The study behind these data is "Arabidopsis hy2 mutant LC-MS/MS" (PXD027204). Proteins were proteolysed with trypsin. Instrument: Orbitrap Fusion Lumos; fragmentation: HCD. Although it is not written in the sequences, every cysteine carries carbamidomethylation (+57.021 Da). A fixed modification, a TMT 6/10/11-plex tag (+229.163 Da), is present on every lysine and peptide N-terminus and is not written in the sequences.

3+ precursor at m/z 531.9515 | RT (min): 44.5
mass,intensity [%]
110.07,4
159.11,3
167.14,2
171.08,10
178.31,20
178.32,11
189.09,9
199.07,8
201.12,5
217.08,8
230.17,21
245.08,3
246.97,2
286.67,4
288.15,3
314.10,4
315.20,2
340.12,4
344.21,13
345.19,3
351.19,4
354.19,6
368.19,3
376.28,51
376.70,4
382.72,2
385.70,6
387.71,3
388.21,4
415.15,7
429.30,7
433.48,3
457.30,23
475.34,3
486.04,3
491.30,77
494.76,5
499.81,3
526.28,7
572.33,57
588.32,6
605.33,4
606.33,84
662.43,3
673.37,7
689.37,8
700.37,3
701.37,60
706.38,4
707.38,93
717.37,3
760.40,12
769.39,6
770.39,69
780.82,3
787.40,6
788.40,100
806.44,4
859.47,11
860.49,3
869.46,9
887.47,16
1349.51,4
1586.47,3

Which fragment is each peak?
189.09 = internal ES-CO | 199.07 = internal ES-H2O | 201.12 = internal VT | 217.08 = internal ES | 230.17 = cleaved tag | 245.08 = internal DE | 288.15 = internal SVT | 344.21 = b1 | 345.19 = y4-H2O^2 | 354.19 = y4^2 | 376.28 = y1 | 429.30 = a2 | 457.30 = b2 | 491.30 = y2 | 572.33 = b3 | 588.32 = y3-H2O | 606.33 = y3 | 673.37 = a4 | 689.37 = y4-H2O | 701.37 = b4 | 707.38 = y4 | 760.40 = a5 | 770.39 = b5-H2O | 788.40 = b5 | 806.44 = y5 | 859.47 = a6 | 869.46 = b6-H2O | 887.47 = b6

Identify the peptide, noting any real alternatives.
NLDESVTDDK
Assignment confidence: 99%

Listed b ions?
b1, b2, b3, b4, b5 and b6.

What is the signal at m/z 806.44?
Ion: y5. m/z: 806.44. Corresponds to the last 5 residues (VTDDK), charge 1+.

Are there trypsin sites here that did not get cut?
Zero.